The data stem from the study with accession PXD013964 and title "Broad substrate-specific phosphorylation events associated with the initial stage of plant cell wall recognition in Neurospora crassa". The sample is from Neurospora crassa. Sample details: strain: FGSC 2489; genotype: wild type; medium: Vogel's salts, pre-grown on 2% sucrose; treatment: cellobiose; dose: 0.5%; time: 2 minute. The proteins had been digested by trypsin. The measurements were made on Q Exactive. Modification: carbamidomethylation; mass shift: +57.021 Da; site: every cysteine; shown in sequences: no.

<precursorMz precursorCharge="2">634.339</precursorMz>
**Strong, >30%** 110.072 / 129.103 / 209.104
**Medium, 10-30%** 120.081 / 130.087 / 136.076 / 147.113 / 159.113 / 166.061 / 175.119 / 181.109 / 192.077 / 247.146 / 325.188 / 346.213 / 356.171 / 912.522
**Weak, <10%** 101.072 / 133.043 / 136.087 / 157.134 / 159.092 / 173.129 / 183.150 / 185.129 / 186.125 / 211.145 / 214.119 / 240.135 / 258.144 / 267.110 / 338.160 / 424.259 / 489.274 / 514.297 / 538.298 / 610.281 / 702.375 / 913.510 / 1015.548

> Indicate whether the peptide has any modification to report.
No, there is none to report.

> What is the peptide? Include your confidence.
AHFPINVNVEK (confidence 99%)

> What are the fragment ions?
y1 +K: 147.113
y4 +NVE: 489.274
y6 +NV: 702.375
y8 +PI: 912.522
b2 +AH: 209.104
b3 +F: 356.171
y1-H2O: 129.103
y1-NH3: 130.087
y2-H2O: 258.144
b3-H2O: 338.160
a2: 181.109
internal PI-CO: 183.150
internal NV-CO: 186.125
internal PI: 211.145
internal NV: 214.119
internal PIN: 325.188
internal PINV: 424.259
internal PINVN: 538.298
immonium H: 110.072
immonium F: 120.081

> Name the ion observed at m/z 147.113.
The peak at m/z 147.113 comes from y1, that is, the last residue (K), charge 1+.

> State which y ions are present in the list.
y1, y4, y6 and y8.

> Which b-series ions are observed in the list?
b2 and b3.

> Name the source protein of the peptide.
60S ribosomal protein L9 (NCU02744, Q7SGA6), residues 95 to 105.